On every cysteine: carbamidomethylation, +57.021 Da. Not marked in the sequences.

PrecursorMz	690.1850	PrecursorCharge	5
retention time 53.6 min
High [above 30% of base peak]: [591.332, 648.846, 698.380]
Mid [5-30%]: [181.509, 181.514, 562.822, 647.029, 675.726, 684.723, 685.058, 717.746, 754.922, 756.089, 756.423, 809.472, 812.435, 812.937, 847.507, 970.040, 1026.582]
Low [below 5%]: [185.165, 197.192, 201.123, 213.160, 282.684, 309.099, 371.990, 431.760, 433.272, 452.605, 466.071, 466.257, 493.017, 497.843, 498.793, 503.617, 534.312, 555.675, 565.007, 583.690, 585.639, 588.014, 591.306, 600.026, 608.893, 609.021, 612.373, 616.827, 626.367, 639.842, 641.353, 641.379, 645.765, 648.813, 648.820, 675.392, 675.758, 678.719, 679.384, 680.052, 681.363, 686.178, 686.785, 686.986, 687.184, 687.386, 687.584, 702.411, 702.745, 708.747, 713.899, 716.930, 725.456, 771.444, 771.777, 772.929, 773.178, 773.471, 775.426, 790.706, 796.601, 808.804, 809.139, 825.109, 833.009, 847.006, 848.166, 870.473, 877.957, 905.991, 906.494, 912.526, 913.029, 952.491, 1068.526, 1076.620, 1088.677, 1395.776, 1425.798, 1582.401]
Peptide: KALVAELHLLKTDLFMDLVDGGAMPLRPGVAR (secure)
Share of listed intensity explained: 73% | Cleavages seen: 17 of 31 | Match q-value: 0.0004 | Protein match: Uncharacterized protein (CHLRE_03g206550v5, A8IX81) | Location: 118-149 | Protein's organism: Chlamydomonas reinhardtii | Precursor neutral mass: 3445.889 Da | Stretches of unproven order: K1-E6, T12-D13, P25-R32
Marked peaks: 185.165: internal LV-CO, 213.160: internal LV, 431.760: b8²⁺, 433.272: y8²⁺, 498.793: y9²⁺, 503.617: y15³⁺, 534.312: y10²⁺, 562.822: y11²⁺, 565.007: b15³⁺, 585.639: y17³⁺, 591.332: y12²⁺, 608.893: b11²⁺, 612.373: b6, 639.842: y13-H2O²⁺, 647.029: b17³⁺, 648.846: y13²⁺, 684.723: b18³⁺, 685.058: b18³⁺ 13C, 686.785: precursor-NH3⁵⁺, 686.986: precursor-NH3⁵⁺ 13C, 687.184: precursor-NH3⁵⁺ 13C2, 687.386: precursor-NH3⁵⁺ 13C3, 698.380: y14²⁺, 716.930: b13²⁺, 717.746: b19³⁺, 725.456: b7, 754.922: y15²⁺, 756.089: b20³⁺, 756.423: b20³⁺ 13C, 773.471: b14²⁺, 812.435: y16²⁺, 812.937: y16²⁺ 13C, 847.006: b15²⁺, 877.957: y17²⁺, 912.526: b16²⁺, 913.029: b16²⁺ 13C, 970.040: b17²⁺, 1026.582: b18²⁺, 1088.677: b10

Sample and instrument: The sample was prepared from Chlamydomonas reinhardtii. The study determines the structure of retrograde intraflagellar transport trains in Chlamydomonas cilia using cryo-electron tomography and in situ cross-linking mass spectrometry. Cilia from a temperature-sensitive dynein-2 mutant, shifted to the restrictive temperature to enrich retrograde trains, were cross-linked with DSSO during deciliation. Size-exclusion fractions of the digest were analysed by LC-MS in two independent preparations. Cleavage enzyme: trypsin. Note that the instrument was Orbitrap Eclipse.